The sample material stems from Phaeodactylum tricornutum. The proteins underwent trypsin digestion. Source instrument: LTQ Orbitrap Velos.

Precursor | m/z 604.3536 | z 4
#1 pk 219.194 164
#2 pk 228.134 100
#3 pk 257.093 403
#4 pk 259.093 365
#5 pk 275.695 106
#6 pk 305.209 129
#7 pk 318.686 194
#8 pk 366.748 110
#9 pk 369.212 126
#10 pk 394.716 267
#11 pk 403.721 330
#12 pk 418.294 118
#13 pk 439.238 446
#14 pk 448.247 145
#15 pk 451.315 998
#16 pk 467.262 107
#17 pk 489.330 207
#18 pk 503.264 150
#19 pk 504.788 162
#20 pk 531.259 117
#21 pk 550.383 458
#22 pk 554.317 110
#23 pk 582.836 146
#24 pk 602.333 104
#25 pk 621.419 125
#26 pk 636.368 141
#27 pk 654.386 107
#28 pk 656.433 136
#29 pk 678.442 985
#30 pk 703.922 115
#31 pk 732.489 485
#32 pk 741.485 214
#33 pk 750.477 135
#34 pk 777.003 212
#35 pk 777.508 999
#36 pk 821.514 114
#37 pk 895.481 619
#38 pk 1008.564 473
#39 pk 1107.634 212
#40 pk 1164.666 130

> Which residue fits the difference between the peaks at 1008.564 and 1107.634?
The residue matching the gap of 99.070 is valine (V), residue mass 99.068.

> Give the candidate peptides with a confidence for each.
[iTRAQ8plex]-LAM[Oxidation]TSALVGLGM[Oxidation]GVVGAVK[iTRAQ8plex]
Estimated confidence: 0.99

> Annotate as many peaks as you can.
228.134 = int(GLG), 275.695 = y2²⁺, 305.209 = tag ion, 418.294 = b1, 451.315 = y1, 489.330 = b2, 550.383 = y2, 621.419 = y3, 636.368 = b3, 654.386 = y11²⁺, 678.442 = y4, 703.922 = y12²⁺, 777.508 = y5, 895.481 = b6, 1008.564 = b7, 1107.634 = b8

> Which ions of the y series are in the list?
y1, y2, y3, y4, y5, y11 and y12.

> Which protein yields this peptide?
Amino acid transporter transmembrane domain-containing protein (PHATRDRAFT_50146, B7GD40), residues 565 to 583.

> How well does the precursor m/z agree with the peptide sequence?
The m/z should be 604.3547 in theory, so the error is -1.9 ppm.

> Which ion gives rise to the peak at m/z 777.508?
The peak at m/z 777.508 is y5: the last 5 residues (VGAVK), charge 1+.